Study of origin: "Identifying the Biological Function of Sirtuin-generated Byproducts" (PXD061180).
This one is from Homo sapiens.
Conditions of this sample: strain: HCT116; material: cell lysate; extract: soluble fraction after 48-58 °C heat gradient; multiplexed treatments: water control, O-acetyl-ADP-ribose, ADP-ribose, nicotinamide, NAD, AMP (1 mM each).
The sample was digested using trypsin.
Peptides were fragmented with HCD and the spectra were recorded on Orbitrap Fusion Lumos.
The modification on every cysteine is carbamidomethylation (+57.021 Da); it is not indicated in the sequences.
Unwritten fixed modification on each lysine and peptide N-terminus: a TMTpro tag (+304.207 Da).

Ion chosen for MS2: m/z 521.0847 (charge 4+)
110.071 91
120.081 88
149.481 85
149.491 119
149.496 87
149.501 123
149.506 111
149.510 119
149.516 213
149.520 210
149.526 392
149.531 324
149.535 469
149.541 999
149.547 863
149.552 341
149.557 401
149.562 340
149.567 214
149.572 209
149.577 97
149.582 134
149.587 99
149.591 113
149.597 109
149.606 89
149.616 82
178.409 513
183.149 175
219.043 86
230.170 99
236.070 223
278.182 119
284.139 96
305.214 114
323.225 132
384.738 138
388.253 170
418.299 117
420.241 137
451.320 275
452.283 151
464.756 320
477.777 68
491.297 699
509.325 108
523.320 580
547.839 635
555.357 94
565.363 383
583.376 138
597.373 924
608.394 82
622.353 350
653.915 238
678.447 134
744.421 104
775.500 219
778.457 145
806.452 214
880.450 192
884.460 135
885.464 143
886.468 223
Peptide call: KEDIVIPLNK
Estimated confidence: 0.99
Molecular formula: C77[13C]21H168N16[15N]6O25
Monoisotopic mass: 2080.3078 Da
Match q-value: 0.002
Source protein: Isoform 2 of Uncharacterized protein C9orf85 (C9orf85, Q96MD7-1)
Organism: Homo sapiens
Observed mass: 2080.310 Da
Residues whose order the peaks leave open: K1-D3
Fragment assignments: {"y1": 451.320, "y2": 565.363, "y3": 678.447, "y4": 775.500, "y4^2": 388.253, "b3^2": 491.297, "b4^2": 547.839, "b5^2": 597.373, "b6^2": 653.915, "intact tag": 305.214}